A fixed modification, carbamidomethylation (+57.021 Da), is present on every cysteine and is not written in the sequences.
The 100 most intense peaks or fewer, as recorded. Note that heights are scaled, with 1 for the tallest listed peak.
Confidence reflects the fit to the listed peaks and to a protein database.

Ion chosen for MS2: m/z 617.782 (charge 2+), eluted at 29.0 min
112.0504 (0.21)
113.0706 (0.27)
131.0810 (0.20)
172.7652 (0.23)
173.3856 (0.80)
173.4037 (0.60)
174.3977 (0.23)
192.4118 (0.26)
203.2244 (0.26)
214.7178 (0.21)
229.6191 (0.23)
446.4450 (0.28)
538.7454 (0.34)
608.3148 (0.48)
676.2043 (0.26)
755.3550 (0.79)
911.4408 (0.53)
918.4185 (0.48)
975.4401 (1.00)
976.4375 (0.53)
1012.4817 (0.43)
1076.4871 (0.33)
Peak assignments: 608.31: y5; 755.36: y6; 918.42: y7; 975.44: y8; 1076.49: y9; 538.75: y9^2+; 911.44: y8-CH4SO; 131.08: a2; 976.44: y8 iso1
Match: ASTGYM[Oxidation]AGFWK
Probability correct: 95%
Other contenders: none
Elemental formula: C57H79N13O16S
Calculated mass: 1233.5488 Da
Share of listed intensity explained: 52%
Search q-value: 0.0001
Taxon: Ferrimicrobium acidiphilum
Residues whose order the peaks leave open: A1-S2, A7-K11

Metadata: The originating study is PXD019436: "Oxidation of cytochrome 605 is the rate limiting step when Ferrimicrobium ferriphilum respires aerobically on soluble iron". The sample was taken from Ferrimicrobium acidiphilum DSM 19497. Experimental condition: run type: fraction series; strain: DSM 19497; material: cells; fraction: basic reverse phase fraction 12. Digestion: trypsin. Setup: Orbitrap Fusion, HCD.